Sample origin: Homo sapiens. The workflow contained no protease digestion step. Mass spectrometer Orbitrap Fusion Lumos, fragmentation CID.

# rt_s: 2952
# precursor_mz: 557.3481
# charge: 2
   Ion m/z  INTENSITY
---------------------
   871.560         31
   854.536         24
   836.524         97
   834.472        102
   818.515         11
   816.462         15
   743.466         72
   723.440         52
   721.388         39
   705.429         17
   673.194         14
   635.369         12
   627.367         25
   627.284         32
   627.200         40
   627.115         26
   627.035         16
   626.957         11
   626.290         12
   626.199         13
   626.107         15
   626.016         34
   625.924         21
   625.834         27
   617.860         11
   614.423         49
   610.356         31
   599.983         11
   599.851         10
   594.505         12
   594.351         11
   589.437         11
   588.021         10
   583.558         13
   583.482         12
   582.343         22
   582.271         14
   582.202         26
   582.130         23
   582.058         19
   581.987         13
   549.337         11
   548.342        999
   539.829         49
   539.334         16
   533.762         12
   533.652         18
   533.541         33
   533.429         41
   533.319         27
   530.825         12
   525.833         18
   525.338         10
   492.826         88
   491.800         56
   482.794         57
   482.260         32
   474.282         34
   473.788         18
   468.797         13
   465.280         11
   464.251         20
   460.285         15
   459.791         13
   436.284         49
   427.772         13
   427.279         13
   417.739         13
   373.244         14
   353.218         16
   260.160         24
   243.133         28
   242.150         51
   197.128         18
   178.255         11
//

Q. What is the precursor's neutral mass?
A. The expression (m/z − 1.00728) × 2 evaluates to 1112.682 Da.

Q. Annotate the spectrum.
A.
| m/z | ion |
|---|---|
| 260.160 | y2 |
| 373.244 | y3 |
| 614.423 | y5 |
| 743.466 | y6 |
| 871.560 | y7 |
| 436.284 | y7++ |
| 492.826 | y8++ |
| 243.133 | b2 |
| 854.536 | b7 |
| 427.772 | b7++ |
| 491.800 | b8++ |
| 242.150 | y2-H2O |
| 427.279 | y7-H2O++ |
| 353.218 | b3-H2O |
| 482.260 | b4-H2O |
| 610.356 | b5-H2O |
| 723.440 | b6-H2O |
| 836.524 | b7-H2O |
| 482.794 | b8-H2O++ |
| 548.342 | precursor-H2O++ |

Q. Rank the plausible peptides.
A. EIKEKLLQL
Certainty: confident
Other possibilities: n/a

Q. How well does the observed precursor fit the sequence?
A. Compared with the calculated m/z (557.3475), the error amounts to +1.0 ppm.

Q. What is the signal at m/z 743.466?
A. Ion y6 is the peak at m/z 743.466: the last 6 residues (EKLLQL), charge 1+.